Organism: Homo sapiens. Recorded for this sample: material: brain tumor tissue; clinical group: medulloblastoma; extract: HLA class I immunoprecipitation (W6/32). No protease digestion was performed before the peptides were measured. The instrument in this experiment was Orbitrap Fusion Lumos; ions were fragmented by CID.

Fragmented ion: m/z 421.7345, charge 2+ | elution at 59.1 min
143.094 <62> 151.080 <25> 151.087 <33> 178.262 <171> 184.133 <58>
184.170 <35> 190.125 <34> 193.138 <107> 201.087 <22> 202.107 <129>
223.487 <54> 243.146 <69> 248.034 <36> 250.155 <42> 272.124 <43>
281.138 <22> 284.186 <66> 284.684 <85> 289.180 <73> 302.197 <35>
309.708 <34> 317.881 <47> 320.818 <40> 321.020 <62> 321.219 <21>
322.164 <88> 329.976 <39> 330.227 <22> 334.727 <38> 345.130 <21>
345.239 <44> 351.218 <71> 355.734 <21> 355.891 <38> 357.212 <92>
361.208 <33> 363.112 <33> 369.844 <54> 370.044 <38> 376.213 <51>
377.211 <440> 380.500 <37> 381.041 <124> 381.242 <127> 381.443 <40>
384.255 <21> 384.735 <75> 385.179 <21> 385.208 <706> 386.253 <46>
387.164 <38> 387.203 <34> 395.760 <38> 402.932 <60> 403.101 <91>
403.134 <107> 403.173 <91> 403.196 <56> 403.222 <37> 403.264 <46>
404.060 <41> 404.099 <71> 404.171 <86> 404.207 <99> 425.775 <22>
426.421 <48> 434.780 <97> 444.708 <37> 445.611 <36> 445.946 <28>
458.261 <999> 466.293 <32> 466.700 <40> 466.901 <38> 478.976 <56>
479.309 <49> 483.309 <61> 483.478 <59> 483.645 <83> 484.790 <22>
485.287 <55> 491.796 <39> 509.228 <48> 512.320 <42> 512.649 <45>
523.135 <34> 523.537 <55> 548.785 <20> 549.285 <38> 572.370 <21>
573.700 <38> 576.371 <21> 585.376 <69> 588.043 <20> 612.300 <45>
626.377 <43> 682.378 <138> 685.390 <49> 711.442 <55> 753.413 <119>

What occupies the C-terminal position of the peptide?
That is alanine (A).

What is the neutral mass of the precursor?
From (m/z − 1.00728) × 2 we get 841.454 Da.

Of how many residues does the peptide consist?
The peptide is 9 residues long.

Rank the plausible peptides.
AEALPSLAA (firm)

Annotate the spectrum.
201.087 (b_2); 272.124 (b_3); 357.212 (a_4); 361.208 (y_4); 385.208 (b_4); 458.261 (y_5); 682.378 (b_7); 753.413 (b_8)

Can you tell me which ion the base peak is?
That's y_5 at m/z 458.261, in other words the last 5 residues (PSLAA), charge 1+.